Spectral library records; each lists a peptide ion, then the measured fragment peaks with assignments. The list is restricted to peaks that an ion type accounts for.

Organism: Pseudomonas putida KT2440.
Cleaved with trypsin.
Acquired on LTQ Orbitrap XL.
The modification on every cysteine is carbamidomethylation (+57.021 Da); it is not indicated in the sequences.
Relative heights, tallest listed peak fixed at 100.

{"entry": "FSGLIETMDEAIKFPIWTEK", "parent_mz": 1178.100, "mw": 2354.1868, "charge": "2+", "ms2": {"258.144": [12, "y(2)-H2O+"],"274.119": [14, "b(3)-H2O+"],"292.129": [14, "b(3)+"],"405.213": [49, "b(4)+"],"563.283": [37, "y(4)+"],"773.416": [100, "y(6)+"],"920.487": [47, "y(7)+"],"1048.592": [41, "y(8)+"],"1161.674": [12, "y(9)+"],"1232.722": [13, "y(10)+"],"1361.749": [14, "y(11)+"],"1476.774": [15, "y(12)+"],"1582.792": [23, "b(14)+"],"1607.818": [23, "y(13)+"],"1708.865": [29, "y(14)+"],"1837.901": [50, "y(15)+"]}}
Estimated confidence: 99%

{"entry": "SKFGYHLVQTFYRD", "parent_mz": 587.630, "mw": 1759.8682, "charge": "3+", "ms2": {"136.075": [33, "immonium Y"],"216.133": [47, "b(2)+"],"360.674": [18, "b(6)++"],"505.213": [9, "internal FGYH"],"589.802": [23, "y(9)++"],"600.275": [9, "y(4)+"],"701.323": [56, "y(5)+"],"720.340": [20, "b(6)+"],"773.376": [83, "y(12)++"],"829.378": [100, "y(6)+"],"928.447": [95, "y(7)+"],"1041.532": [49, "y(8)+"]}}
Estimated confidence: 99%

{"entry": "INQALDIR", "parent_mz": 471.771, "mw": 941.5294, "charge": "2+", "ms2": {"84.045": [3, "immonium Q-NH3"],"86.097": [100, "immonium L/I"],"87.055": [1, "immonium N"],"101.071": [8, "immonium Q"],"175.118": [21, "y(1)+"],"200.139": [5, "a(2)+"],"211.107": [3, "b(2)-NH3+"],"228.134": [14, "b(2)+"],"243.106": [1, "internal NQ"],"288.201": [53, "y(2)+"],"349.202": [1, "y(6)-H2O++"],"403.229": [5, "y(3)+"],"516.312": [6, "y(4)+"],"587.350": [18, "y(5)+"],"698.388": [3, "y(6)-NH3+"],"715.403": [14, "y(6)+"],"829.451": [10, "y(7)+"]}}
Estimated confidence: 99%